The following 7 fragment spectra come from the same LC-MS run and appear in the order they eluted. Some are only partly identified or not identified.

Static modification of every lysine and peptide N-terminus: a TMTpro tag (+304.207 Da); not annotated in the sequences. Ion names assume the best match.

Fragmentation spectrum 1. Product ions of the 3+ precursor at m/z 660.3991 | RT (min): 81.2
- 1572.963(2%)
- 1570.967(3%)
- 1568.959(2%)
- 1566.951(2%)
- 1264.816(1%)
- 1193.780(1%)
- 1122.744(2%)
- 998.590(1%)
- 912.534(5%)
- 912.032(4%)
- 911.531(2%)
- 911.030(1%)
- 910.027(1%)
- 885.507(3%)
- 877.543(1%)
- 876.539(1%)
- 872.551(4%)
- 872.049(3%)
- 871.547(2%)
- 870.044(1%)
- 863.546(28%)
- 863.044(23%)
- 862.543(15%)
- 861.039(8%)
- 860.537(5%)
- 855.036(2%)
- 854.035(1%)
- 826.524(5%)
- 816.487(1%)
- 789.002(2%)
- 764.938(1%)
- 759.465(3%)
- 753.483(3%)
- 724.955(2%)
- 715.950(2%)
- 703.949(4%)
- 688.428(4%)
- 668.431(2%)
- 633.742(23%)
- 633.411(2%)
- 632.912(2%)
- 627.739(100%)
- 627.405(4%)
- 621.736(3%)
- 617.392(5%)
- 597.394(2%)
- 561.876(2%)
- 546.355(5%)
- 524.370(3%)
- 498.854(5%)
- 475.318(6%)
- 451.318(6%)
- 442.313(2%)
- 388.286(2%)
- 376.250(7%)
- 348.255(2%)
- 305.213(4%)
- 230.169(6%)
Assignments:
m/z 451.32: y_1+ +K
m/z 442.31: y_2++ +K
m/z 498.85: y_3++ +L
m/z 376.25: b_1+ +A
m/z 475.32: b_2+ +V
m/z 546.36: b_3+ +A
m/z 617.39: b_4+ +A
m/z 688.43: b_5+ +A
m/z 759.47: b_6+ +A
m/z 816.49: b_7+ +G
m/z 764.94: b_10++ +S[+79.9663]LK
m/z 1122.74: y_5-H3PO4+
m/z 561.88: y_5-H3PO4++
m/z 1193.78: y_6-H3PO4+
m/z 597.39: y_6-H3PO4++
m/z 1264.82: y_7-H3PO4+
m/z 632.91: y_7-H3PO4++
m/z 668.43: y_8-H3PO4++
m/z 703.95: y_9-H3PO4++
m/z 753.48: y_10-H3PO4++
m/z 885.51: b_8-H3PO4+
m/z 998.59: b_9-H3PO4+
m/z 715.95: b_10-H3PO4++
m/z 348.26: a_1+
m/z 627.74: parent-H3PO4+++
m/z 305.21: tag ion
m/z 633.41: y_7-H3PO4++ iso1
Candidate: AVAAAAGS[+79.9663]LKK (99%)
Chemical formula: C67[13C]21H155N16[15N]6O25P
Share of listed intensity explained: 51%
Precursor neutral mass: 1978.175 Da
Residues whose order the peaks leave open: none

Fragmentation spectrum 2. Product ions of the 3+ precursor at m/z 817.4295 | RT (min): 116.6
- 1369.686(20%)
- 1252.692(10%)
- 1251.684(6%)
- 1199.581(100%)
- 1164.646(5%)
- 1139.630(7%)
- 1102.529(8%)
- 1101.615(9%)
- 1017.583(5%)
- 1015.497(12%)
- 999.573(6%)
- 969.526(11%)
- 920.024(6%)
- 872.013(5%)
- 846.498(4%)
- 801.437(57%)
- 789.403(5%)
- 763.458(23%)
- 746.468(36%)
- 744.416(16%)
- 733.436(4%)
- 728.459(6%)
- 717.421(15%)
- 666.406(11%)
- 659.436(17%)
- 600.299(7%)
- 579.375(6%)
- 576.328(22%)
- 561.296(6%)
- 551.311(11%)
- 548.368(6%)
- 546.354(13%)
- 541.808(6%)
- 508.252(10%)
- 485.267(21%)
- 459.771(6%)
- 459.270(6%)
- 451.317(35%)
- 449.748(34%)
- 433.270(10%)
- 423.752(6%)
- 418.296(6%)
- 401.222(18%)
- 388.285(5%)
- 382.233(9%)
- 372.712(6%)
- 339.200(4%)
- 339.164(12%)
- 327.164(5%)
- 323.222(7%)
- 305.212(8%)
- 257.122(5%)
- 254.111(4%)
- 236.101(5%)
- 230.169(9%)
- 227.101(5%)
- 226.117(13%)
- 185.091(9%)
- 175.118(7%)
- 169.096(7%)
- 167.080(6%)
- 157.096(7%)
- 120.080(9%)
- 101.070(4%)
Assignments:
m/z 451.32: y_1+ +K
m/z 579.38: y_2+ +Q
m/z 666.41: y_3+ +S
m/z 763.46: y_4+ +P
m/z 382.23: y_4++
m/z 508.25: y_6++ +AT[+79.9663]
m/z 1102.53: y_7+ +S
m/z 1199.58: y_8+ +P
m/z 600.30: y_8++
m/z 433.27: b_1+ +Q
m/z 546.35: b_2+ +L
m/z 659.44: b_3+ +L
m/z 746.47: b_4+ +S
m/z 1017.58: b_7+ +PSS
m/z 1164.65: b_8+ +F
m/z 1251.68: b_9+ +S
m/z 846.50: y_5-H3PO4+
m/z 423.75: y_5-H3PO4++
m/z 459.27: y_6-H3PO4++
m/z 1101.62: y_8-H3PO4+
m/z 551.31: y_8-H3PO4++
m/z 728.46: b_4-H2O+
m/z 999.57: b_7-H2O+
m/z 157.10: internal SP-CO
m/z 167.08: internal SP-H2O
m/z 185.09: internal SP
m/z 101.07: imm. Q
m/z 120.08: imm. F
m/z 305.21: tag ion
m/z 459.77: y_6-H3PO4++ iso1
Candidate: QLLSPSSFSPSAT[+79.9663]PSQK (98%)
Chemical formula: C93[13C]14H175N22[15N]4O36P
Share of listed intensity explained: 51%
Precursor neutral mass: 2449.267 Da
Residues whose order the peaks leave open: P5-S7, A12-T13

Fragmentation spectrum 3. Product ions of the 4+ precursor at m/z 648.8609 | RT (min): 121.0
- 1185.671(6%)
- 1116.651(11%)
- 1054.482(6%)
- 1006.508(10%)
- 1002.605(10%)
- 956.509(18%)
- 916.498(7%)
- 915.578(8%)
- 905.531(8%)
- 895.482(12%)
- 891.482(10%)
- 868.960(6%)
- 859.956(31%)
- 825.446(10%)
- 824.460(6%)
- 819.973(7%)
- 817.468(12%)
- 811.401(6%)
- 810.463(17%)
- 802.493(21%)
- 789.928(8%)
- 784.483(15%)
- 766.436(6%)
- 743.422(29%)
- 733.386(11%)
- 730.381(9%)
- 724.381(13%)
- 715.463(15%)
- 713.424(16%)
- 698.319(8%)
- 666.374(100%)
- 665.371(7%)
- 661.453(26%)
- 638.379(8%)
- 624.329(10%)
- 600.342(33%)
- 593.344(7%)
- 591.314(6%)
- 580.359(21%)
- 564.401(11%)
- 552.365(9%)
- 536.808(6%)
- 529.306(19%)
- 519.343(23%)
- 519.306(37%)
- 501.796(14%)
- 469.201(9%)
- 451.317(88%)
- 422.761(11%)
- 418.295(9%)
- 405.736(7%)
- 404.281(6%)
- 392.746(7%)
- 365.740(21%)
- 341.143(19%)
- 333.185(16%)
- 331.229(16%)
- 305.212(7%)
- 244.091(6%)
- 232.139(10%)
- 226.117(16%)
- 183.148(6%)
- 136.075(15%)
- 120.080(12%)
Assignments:
m/z 451.32: y_1+ +K
m/z 580.36: y_2+ +E
m/z 743.42: y_3+ +Y
m/z 733.39: b_10++
m/z 789.93: b_11++ +I
m/z 825.45: b_12++ +A
m/z 868.96: b_13++ +S
m/z 817.47: b_5-H3PO4+
m/z 624.33: b_8-H2O++
m/z 724.38: b_10-H2O++
m/z 819.97: b_13-H3PO4++
m/z 859.96: b_13-H2O++
m/z 916.50: b_14-H2O++
m/z 136.08: imm. Y
m/z 305.21: tag ion
Candidate: QTITS[+79.9663]PRPISIASIYEK (40%) / QT[+79.9663]ITSPRPISIASIYEK (25%) / QTITSPRPIS[+79.9663]IASIYEK (20%) / QTIT[+79.9663]SPRPISIASIYEK (10%)
Precursor neutral mass: 2591.414 Da

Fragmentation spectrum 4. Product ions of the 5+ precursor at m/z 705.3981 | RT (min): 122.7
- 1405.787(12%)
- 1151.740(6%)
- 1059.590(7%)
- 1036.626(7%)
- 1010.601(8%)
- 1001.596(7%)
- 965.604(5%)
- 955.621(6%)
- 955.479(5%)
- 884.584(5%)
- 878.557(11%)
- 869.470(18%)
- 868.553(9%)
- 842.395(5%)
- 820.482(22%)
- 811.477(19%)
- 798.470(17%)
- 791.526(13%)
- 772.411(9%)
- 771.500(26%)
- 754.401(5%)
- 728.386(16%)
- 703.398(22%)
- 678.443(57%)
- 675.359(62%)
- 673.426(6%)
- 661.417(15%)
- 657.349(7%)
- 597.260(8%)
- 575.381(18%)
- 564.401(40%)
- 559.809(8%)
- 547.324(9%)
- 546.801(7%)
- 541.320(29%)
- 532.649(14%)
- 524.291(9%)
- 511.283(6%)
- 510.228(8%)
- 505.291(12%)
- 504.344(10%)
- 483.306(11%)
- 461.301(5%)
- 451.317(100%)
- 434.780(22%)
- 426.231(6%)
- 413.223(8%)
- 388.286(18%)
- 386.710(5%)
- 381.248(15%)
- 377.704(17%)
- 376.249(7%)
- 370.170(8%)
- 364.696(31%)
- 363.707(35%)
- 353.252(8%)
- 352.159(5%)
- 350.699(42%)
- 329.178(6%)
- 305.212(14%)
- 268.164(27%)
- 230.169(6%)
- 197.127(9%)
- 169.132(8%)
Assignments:
m/z 451.32: y_1+ +K
m/z 564.40: y_2+ +L
m/z 678.44: y_3+ +N
m/z 791.53: y_4+ +L
m/z 878.56: y_5+ +S
m/z 1036.63: y_7+ +GT
m/z 1405.79: y_11+
m/z 703.40: y_11++
m/z 376.25: b_1+ +A
m/z 505.29: b_2+ +E
m/z 869.47: b_11++
m/z 1059.59: b_15++
m/z 661.42: y_3-NH3+
m/z 675.36: b_4-H3PO4+
m/z 772.41: b_5-H3PO4+
m/z 820.48: b_11-H3PO4++
m/z 1010.60: b_15-H3PO4++
m/z 169.13: internal PV-CO
m/z 197.13: internal PV
m/z 268.16: internal PVA
m/z 370.17: internal PGSQ
m/z 381.25: internal PVAL
m/z 504.34: internal AK
m/z 575.38: internal AAK
m/z 771.50: internal PVAAK
m/z 868.55: internal PPVAAK
m/z 305.21: tag ion
Candidate: AETS[+79.9663]PPPVAAKPVALPGSQGTSLNLK (75%) / AET[+79.9663]SPPPVAAKPVALPGSQGTSLNLK (15%)
Precursor neutral mass: 3521.954 Da

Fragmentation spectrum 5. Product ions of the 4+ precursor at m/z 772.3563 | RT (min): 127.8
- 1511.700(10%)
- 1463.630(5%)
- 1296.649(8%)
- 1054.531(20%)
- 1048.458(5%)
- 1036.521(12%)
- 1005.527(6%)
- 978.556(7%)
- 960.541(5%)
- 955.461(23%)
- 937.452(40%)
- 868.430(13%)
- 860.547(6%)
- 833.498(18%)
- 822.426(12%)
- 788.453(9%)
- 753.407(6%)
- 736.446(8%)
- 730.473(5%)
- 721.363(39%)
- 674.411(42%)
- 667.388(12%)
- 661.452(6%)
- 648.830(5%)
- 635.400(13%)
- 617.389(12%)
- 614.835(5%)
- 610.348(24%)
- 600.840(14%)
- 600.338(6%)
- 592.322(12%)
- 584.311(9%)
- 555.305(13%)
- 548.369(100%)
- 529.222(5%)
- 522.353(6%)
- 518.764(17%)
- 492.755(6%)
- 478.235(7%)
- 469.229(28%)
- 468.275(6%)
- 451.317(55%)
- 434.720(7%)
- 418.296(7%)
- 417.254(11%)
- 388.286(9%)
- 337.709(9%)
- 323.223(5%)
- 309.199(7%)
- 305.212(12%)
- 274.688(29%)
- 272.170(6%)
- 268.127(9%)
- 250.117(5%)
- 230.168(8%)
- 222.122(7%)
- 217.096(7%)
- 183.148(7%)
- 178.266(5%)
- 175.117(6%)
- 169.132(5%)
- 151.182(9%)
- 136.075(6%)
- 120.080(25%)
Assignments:
m/z 451.32: y_1+ +K
m/z 548.37: y_2+ +P
m/z 274.69: y_2++
m/z 592.32: b_3+ +ESA
m/z 721.36: b_4+ +E
m/z 868.43: b_5+ +F
m/z 955.46: b_6+ +S
m/z 1054.53: b_7+ +V
m/z 1296.65: b_9+ +LE
m/z 617.39: y_3-H3PO4+
m/z 309.20: y_3-H3PO4++
m/z 674.41: y_4-H3PO4+
m/z 337.71: y_4-H3PO4++
m/z 788.45: y_5-H3PO4+
m/z 937.45: b_6-H2O+
m/z 1036.52: b_7-H2O+
m/z 120.08: imm. F
m/z 136.08: imm. Y
m/z 305.21: tag ion
Candidate: ESAEFSVLEYSEM[+15.9949]GSSFNGS[+79.9663]PK (99%)
Chemical formula: C119[13C]14H203N26[15N]4O49PS
Share of listed intensity explained: 55%
Precursor neutral mass: 3085.396 Da
Residues whose order the peaks leave open: E1-A3, L8-E9, Y10-S20

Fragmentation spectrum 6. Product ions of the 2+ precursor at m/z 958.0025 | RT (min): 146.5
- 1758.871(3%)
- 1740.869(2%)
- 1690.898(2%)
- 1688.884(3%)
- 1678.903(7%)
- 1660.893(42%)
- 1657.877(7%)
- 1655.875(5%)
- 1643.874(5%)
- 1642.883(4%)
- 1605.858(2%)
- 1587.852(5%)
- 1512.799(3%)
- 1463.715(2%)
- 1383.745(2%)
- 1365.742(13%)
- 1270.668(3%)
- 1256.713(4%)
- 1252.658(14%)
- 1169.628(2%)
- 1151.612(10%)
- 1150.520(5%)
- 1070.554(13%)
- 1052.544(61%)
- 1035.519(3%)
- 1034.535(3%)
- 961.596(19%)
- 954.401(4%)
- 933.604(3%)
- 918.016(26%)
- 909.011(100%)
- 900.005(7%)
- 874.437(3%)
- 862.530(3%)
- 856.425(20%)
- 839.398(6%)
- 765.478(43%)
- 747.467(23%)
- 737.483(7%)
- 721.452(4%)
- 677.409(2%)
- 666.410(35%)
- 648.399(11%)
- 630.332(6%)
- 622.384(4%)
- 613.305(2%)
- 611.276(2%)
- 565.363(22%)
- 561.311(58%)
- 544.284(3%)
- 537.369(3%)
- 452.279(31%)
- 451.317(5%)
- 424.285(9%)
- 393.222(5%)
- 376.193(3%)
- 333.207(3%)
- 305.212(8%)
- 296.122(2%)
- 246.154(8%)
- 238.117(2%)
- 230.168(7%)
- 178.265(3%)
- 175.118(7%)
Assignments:
m/z 175.12: y_1+ +R
m/z 246.15: y_2+ +A
m/z 393.22: y_3+ +F
m/z 561.31: y_5+ +PA
m/z 954.40: y_8+ +PES[+79.9663]
m/z 1150.52: y_10+ +PV
m/z 1463.72: y_13+ +LTV
m/z 452.28: b_1+ +F
m/z 565.36: b_2+ +L
m/z 666.41: b_3+ +T
m/z 765.48: b_4+ +V
m/z 862.53: b_5+ +P
m/z 961.60: b_6+ +V
m/z 1740.87: b_13+
m/z 376.19: y_3-NH3+
m/z 544.28: y_5-NH3+
m/z 630.33: y_6-H3PO4+
m/z 856.43: y_8-H3PO4+
m/z 1052.54: y_10-H3PO4+
m/z 1151.61: y_11-H3PO4+
m/z 1252.66: y_12-H3PO4+
m/z 1365.74: y_13-H3PO4+
m/z 648.40: b_3-H2O+
m/z 747.47: b_4-H2O+
m/z 1256.71: b_9-H3PO4+
m/z 424.29: a_1+
m/z 537.37: a_2+
m/z 737.48: a_4+
m/z 933.60: a_6+
m/z 909.01: parent-H3PO4++
m/z 305.21: tag ion
Candidate: FLTVPVPES[+79.9663]PAFAR (99%)
Chemical formula: C81[13C]7H137N18[15N]2O25P
Share of listed intensity explained: 74%
Precursor neutral mass: 1913.990 Da
Residues whose order the peaks leave open: P7-S9, P10-A11

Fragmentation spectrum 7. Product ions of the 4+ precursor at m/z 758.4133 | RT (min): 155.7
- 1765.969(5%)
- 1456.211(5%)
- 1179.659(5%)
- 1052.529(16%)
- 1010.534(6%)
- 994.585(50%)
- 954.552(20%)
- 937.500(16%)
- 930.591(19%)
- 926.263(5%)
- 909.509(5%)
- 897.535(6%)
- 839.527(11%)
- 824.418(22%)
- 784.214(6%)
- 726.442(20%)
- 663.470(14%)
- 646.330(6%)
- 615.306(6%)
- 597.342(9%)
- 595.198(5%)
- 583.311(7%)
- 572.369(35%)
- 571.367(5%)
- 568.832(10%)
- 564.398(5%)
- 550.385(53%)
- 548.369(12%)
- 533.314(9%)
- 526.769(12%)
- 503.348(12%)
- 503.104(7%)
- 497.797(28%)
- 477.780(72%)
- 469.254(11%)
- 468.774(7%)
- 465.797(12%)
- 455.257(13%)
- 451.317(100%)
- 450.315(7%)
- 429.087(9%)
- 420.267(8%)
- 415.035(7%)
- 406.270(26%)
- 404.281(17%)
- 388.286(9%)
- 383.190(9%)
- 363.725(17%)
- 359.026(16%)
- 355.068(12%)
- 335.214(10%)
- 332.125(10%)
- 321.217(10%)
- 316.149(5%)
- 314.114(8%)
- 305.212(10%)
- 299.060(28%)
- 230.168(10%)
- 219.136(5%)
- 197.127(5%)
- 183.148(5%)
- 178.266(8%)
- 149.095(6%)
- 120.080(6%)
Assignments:
m/z 451.32: y_1+ +K
m/z 550.39: y_2+ +V
m/z 663.47: y_3+ +L
m/z 897.54: y_5+ +SM[+15.9949]
m/z 994.59: y_6+ +P
m/z 497.80: y_6++
m/z 533.31: y_7++ +A
m/z 1179.66: y_8+ +N
m/z 404.28: b_1+ +V
m/z 503.35: b_2+ +V
m/z 824.42: b_5+ +S[+79.9663]PG
m/z 937.50: b_6+ +I
m/z 1052.53: b_7+ +D
m/z 930.59: y_6-CH4SO+
m/z 465.80: y_6-CH4SO++
m/z 572.37: b_3-H3PO4+
m/z 726.44: b_5-H3PO4+
m/z 839.53: b_6-H3PO4+
m/z 954.55: b_7-H3PO4+
m/z 909.51: a_6+
m/z 314.11: internal PSM[+15.9949]-H2O
m/z 316.15: internal DLS
m/z 332.13: internal PSM[+15.9949]
m/z 383.19: internal PGID
m/z 305.21: tag ion
Candidate: VVS[+79.9663]PGIDLSGLTLQSNAPSM[+15.9949]LVK (99%)
Chemical formula: C118[13C]14H227N28[15N]4O43PS
Share of listed intensity explained: 55%
Precursor neutral mass: 3029.624 Da
Residues whose order the peaks leave open: S3-G5, L8-S15, S19-M20

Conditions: The sample: fraction: 7. enzyme=trypsin. Ions fragmented via HCD.